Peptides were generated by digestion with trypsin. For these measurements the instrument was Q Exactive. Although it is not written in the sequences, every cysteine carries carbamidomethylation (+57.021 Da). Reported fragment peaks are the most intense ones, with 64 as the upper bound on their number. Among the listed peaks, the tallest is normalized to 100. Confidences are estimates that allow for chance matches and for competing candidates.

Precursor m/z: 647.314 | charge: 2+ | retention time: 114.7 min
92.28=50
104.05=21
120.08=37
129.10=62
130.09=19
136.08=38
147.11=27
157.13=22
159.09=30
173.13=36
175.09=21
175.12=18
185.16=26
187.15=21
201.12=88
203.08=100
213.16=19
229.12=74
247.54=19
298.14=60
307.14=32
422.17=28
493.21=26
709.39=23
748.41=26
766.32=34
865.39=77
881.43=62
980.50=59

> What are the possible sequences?
1. IDSIVCLADCK (prob. 0.99)

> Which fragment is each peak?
[(129.10, "y1-H2O"), (130.09, "y1-NH3"), (147.11, "y1"), (185.16, "IV-CO internal"), (201.12, "a2"), (213.16, "IV internal"), (229.12, "b2"), (298.14, "b3-H2O"), (307.14, "y2"), (422.17, "y3"), (493.21, "y4"), (766.32, "y6"), (865.39, "y7")]

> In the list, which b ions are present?
b2.

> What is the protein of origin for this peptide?
CobW C-terminal domain-containing protein (THAPSDRAFT_39666, B8BVJ4, Thalassiosira pseudonana), residues 127 to 137; the same sequence is also encoded elsewhere (other genes: 1).

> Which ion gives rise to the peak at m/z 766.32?
The signal at m/z 766.32 is annotated y6: the last 6 residues (CLADCK), charge 1+.